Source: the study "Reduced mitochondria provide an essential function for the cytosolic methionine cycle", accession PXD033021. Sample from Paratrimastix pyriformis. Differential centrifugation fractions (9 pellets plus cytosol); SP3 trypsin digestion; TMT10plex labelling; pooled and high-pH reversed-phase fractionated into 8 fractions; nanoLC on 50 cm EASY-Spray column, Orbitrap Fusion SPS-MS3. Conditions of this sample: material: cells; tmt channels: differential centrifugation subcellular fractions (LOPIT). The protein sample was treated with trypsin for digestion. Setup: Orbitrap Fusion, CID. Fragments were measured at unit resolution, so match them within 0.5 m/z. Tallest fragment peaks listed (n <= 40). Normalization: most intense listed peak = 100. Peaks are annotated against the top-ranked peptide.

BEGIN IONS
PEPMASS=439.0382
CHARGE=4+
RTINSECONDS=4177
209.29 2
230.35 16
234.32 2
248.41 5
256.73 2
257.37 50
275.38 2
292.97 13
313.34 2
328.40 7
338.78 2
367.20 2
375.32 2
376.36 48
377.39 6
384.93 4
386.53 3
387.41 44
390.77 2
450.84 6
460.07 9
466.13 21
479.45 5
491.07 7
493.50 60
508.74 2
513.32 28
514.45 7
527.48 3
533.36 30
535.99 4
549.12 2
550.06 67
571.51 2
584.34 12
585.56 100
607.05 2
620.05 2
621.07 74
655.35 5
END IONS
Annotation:
376.36 y(1)
513.32 y(2)
584.34 y(3)
292.97 y(3)++
655.35 y(4)
384.93 y(5)++
491.07 y(7)++
387.41 b(3)++
493.50 b(5)++
550.06 b(6)++
585.56 b(7)++
621.07 b(8)++
460.07 b(9)+++
377.39 y(1) isotope
514.45 y(2) isotope
Suggested sequence: [TMT6plex]-K[TMT6plex]ADVILAAHK[TMT6plex]
P(correct): 99%
Next best: -
Monoisotopic mass: 1752.1230 Da; Mass error: +0.4 ppm; Bonds covered: 6 of 9; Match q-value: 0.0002; Protein: ERBB-3 BINDING PROTEIN 1 (PAPYR_8289, A0ABQ8UAZ9); Location: 218-227; Species: Paratrimastix pyriformis; Measured neutral mass: 1752.124 Da; Stretches of unproven order: K1-D3, V4-I5